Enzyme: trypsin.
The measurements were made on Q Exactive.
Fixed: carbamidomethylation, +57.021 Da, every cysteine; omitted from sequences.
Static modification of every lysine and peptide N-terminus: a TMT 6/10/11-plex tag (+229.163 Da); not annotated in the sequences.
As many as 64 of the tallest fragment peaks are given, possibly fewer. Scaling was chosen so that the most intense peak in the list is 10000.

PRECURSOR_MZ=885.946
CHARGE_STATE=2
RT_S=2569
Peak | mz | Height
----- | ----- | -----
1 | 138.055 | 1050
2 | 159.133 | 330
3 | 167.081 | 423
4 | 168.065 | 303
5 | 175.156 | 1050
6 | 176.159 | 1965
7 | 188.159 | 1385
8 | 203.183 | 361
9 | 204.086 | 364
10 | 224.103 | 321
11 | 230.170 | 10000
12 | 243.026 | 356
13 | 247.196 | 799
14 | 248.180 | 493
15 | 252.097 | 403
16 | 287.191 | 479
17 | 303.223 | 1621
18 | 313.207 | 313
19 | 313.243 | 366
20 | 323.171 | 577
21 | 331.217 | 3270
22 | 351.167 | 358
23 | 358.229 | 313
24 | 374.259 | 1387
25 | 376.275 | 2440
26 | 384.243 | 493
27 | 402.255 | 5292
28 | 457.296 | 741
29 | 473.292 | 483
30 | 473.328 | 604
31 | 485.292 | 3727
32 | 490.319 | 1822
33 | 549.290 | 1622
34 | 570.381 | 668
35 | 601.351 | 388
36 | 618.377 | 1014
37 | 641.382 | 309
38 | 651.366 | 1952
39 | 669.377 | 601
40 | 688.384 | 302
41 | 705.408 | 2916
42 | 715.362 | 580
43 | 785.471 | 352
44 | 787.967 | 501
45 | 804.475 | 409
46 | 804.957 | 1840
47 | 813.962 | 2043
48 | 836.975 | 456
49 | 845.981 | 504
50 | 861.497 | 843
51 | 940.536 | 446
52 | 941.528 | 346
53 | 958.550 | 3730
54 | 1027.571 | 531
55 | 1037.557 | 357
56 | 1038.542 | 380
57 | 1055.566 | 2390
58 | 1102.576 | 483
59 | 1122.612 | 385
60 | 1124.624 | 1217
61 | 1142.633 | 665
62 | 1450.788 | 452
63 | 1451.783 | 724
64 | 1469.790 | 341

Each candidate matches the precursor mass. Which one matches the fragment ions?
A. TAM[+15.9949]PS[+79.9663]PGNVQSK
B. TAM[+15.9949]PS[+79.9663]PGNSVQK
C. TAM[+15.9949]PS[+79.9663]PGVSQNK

C: TAM[+15.9949]PS[+79.9663]PGVSQNK. b and y ions with a match: 7 for A, 7 for B and 10 for C.

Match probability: 99%
Fragment ions: 376.275 is y1; 490.319 is y2; 618.377 is y3; 705.408 is y4; 804.475 is y5; 861.497 is y6; 958.550 is y7; 331.217 is b1; 402.255 is b2; 549.290 is b3; 473.292 is y2-NH3; 601.351 is y3-NH3; 688.384 is y4-NH3; 940.536 is y7-H2O; 941.528 is y7-NH3; 1027.571 is y8-H3PO4; 1124.624 is y9-H3PO4; 384.243 is b2-H2O; 485.292 is b3-CH4SO; 715.362 is b5-H3PO4; 303.223 is a1; 374.259 is a2; 230.170 is tag ion